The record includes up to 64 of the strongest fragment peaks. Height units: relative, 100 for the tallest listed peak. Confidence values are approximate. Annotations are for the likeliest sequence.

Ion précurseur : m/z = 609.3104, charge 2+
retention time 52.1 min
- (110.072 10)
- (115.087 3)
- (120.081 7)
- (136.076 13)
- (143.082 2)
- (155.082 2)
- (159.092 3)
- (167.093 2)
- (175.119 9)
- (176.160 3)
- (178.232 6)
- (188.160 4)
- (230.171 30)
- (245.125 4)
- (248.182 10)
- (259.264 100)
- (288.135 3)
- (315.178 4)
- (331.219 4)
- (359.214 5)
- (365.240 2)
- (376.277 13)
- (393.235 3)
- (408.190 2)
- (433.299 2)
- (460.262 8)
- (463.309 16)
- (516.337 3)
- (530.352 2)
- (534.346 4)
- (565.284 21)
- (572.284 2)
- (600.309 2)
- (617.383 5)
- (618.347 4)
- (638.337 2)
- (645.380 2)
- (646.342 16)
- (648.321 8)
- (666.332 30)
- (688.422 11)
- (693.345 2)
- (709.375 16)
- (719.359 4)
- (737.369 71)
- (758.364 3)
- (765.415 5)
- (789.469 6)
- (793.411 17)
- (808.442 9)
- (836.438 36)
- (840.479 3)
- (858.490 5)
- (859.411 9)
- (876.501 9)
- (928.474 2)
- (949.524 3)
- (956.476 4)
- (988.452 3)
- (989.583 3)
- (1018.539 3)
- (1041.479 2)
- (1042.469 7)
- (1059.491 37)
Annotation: y1 +R (175.119), y4 +FYS (572.284), y5 +W (758.364), y6 +T (859.411), b1 +[TMT6plex]-E (359.214), b2 +T (460.262), b3 +W (646.342), b4 +F (793.411), b5 +Y (956.476), y2-NH3 (245.125), y3-NH3 (408.190), a1 (331.219), a3 (618.347), a4 (765.415), a5 (928.474), precursor-H2O²⁺ (600.309), Imm-F (120.081), Imm-Y (136.076), Imm-W (159.092), cleaved tag (230.171)
Sequence: [TMT6plex]-ETWFYSR
Est. probability: 99%
Competing matches: none
Mods: a TMT 6/10/11-plex tag on the N-terminus; Intensity explained: 23%; Cleavages seen: 6 of 6; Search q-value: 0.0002; Protein match: Histidine biosynthesis bifunctional protein HisIE (hisI, O34912); Species: Bacillus subtilis; Order not shown by the fragments: none

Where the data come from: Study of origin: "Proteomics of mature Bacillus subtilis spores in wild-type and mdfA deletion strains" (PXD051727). The sample comes from Bacillus subtilis PY79. The sample: strain: PY79; material: mature spores; extract: high pH reversed-phase peptide fraction; fraction: 4. Enzyme: trypsin. Tandem mass spectra were obtained on Orbitrap Fusion.